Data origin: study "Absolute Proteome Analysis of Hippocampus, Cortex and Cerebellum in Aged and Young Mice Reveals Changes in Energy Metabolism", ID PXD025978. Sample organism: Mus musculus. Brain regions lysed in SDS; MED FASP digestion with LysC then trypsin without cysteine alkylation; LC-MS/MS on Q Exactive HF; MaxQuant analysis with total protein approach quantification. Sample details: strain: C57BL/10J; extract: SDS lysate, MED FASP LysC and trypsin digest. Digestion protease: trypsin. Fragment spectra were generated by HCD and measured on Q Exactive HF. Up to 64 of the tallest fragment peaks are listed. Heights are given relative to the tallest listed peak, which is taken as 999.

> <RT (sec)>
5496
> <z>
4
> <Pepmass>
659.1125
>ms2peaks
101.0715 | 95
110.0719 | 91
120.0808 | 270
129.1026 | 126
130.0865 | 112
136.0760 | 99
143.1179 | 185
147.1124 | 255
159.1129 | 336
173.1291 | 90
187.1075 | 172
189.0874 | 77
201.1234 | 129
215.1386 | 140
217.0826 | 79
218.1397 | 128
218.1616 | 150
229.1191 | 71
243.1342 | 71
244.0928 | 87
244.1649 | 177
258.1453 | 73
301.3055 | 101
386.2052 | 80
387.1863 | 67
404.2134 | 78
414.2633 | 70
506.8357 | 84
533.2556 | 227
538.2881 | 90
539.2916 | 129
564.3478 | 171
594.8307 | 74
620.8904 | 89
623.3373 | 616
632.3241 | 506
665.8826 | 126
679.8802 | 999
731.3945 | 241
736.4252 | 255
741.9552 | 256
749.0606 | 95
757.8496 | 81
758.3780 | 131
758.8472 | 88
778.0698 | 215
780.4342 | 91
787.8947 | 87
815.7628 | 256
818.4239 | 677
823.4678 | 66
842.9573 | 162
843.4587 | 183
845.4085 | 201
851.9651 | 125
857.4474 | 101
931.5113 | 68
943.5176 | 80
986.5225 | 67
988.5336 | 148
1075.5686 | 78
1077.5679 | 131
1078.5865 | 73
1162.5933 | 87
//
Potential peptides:
#1 AVDHINSRIAPALISSGISVVEQEK 99%
PTMs: none
Elemental formula: C114H193N33O38
Error: +0.9 ppm
Intensity explained: 64%
Bond coverage: 13 of 24
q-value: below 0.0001
Species: Mus musculus
Precursor neutral mass: 2632.421 Da
Fragment matches:
ion	m/z
imm Q	101.07
imm H	110.07
y1-18	129.10
y1-17	130.09
a2	143.12
y1	147.11
internal SV-28	159.11
internal IS-28	173.13
internal SV	187.11
internal IS	201.12
internal VE	229.12
a3	258.15
y3-18	386.21
y3-17	387.19
y3	404.21
y4	533.26
y10^2	538.29
b10^2	539.29
b12^2	623.34
y5	632.32
b13^2	679.88
y6	731.39
b14^2	736.43
y7	818.42
b17-18^2	842.96
b17-17^2	843.46
b17^2	851.97
y8	931.51
b19-17^2	943.52
y9	988.53
y10	1075.57
b10	1077.57
y11	1162.59